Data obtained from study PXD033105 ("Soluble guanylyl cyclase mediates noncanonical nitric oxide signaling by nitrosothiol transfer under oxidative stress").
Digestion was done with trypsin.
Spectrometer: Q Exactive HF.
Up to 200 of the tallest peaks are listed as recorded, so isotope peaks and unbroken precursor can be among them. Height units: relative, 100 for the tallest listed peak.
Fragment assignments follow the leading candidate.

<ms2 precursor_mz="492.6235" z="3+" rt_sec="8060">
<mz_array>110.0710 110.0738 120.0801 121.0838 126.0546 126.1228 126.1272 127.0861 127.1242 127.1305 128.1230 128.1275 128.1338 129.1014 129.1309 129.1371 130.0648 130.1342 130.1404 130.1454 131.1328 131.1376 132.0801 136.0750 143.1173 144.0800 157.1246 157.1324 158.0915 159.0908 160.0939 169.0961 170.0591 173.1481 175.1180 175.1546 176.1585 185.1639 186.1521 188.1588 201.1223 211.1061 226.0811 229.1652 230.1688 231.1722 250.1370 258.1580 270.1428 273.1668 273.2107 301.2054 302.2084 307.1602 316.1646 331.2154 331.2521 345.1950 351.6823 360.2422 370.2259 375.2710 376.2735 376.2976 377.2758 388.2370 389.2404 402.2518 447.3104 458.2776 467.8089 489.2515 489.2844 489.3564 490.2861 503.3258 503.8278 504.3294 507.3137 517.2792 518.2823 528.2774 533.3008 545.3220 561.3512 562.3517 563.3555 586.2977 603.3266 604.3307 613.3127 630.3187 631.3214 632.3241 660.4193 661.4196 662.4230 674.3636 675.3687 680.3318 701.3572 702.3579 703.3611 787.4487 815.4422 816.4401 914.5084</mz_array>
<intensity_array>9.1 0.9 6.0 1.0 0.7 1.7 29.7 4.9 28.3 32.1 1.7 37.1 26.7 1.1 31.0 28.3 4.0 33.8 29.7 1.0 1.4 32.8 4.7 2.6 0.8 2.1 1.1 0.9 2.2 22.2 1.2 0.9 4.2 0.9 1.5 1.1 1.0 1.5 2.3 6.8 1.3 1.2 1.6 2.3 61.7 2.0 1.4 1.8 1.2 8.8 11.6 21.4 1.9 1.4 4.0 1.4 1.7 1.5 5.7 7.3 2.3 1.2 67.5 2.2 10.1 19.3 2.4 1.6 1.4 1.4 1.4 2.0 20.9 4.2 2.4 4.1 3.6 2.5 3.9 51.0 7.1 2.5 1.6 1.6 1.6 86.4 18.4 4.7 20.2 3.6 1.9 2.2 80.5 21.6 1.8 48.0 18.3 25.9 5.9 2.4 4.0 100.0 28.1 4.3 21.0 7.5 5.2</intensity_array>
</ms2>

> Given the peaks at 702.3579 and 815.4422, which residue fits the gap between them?
Subtraction gives 113.0843, which matches the residue mass of leucine or isoleucine (L/I) (113.0841).

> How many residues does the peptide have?
9 residues.

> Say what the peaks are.
376.2735 y1 +K(tmt), 562.3517 y2 +W, 661.4196 y3 +V, 331.2154 y3++, 301.2054 b1 +(tmt)-A, 388.2370 b2 +S, 517.2792 b3 +E, 631.3214 b4 +N, 702.3579 b5 +A, 815.4422 b6 +I, 914.5084 b7 +V, 545.3220 y2-NH3, 273.1668 y2-NH3++, 370.2259 b2-H2O, 613.3127 b4-H2O, 273.2107 a1, 360.2422 a2, 489.2844 a3, 603.3266 a4, 674.3636 a5, 787.4487 a6, 159.0908 Imm-W, 230.1688 tag ion, 126.1228 tag reporter, 126.1272 tag reporter, 127.1242 tag reporter, 127.1305 tag reporter, 128.1230 tag reporter, 128.1275 tag reporter, 128.1338 tag reporter, 129.1309 tag reporter, 129.1371 tag reporter, 130.1342 tag reporter, 130.1404 tag reporter, 130.1454 tag reporter, 131.1328 tag reporter, 131.1376 tag reporter, 160.0939 Imm-W iso1, 231.1722 tag ion iso1, 302.2084 b1 iso1, 377.2758 y1 iso1, 389.2404 b2 iso1, 490.2861 a3 iso1, 518.2823 b3 iso1, 563.3555 y2 iso1, 604.3307 a4 iso1, 632.3241 b4 iso1, 662.4230 y3 iso1, 675.3687 a5 iso1, 703.3611 b5 iso1, 816.4401 b6 iso1

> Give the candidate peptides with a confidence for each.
{"(tmt)-ASENAIVWK(tmt)": "99%"}

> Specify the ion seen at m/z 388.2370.
m/z 388.2370 is identified as b2, representing the first 2 residues (AS), charge 1+.

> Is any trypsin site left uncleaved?
The peptide contains none.

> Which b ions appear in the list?
b1, b2, b3, b4, b5, b6 and b7.